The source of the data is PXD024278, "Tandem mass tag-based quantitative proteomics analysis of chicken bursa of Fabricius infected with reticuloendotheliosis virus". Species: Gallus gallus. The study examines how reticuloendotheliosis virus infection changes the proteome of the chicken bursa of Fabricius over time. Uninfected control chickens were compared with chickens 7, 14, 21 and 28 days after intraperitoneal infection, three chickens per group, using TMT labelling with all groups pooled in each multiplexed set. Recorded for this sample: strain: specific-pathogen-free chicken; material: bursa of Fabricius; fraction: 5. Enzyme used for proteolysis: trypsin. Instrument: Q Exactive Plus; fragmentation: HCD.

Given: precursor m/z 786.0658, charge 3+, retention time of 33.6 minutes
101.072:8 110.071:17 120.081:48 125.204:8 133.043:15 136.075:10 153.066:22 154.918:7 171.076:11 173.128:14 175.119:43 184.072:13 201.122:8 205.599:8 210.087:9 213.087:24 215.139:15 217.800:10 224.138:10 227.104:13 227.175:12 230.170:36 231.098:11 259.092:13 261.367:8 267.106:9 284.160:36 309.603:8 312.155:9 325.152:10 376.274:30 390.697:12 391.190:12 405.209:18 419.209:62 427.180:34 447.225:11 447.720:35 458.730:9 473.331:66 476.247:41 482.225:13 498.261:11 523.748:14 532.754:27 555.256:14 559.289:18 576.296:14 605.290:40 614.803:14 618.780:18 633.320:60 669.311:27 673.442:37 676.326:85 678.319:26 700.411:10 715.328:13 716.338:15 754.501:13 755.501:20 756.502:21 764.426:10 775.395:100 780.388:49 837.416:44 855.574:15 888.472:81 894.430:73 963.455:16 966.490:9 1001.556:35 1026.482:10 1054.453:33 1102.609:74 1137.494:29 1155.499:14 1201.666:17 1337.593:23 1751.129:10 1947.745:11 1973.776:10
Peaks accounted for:
175.119: y(1) +R
405.209: y(3) +TE
476.247: y(4) +A
605.290: y(5) +E
676.326: y(6) +A
775.395: y(7) +V
888.472: y(8) +L
1001.556: y(9) +L
1102.609: y(10) +T
1201.666: y(11) +V
576.296: b(4)
633.320: b(5) +G
780.388: b(6) +F
837.416: b(7) +G
894.430: b(8) +G
1054.453: b(9) +C(cam)
1155.499: b(10) +T
1137.494: b(10)-H2O
1337.593: b(12)-H2O
173.128: internal-TV-CO
201.122: internal-TV
213.087: internal-TE-H2O
215.139: internal-TL
227.175: internal-LL
231.098: internal-TE
120.081: Imm-F
133.043: Imm-C(cam)
230.170: whole tag
Likeliest peptide: (tmt)-MTGGGFGGC(cam)TVTLLVAEATER
Match probability: 0.99
Mods: a TMT 6/10/11-plex tag on the N-terminus and carbamidomethylation on C9
Formula: C97[13C]4H167N26[15N]O33S2
Matched intensity: 54%
From protein: Galactokinase (GALK1, A0A8V1AMB6)
Position in protein: 343-363
Measured neutral mass: 2355.176 Da
Order not fixed by the main ion series: M1-G4, T19-E20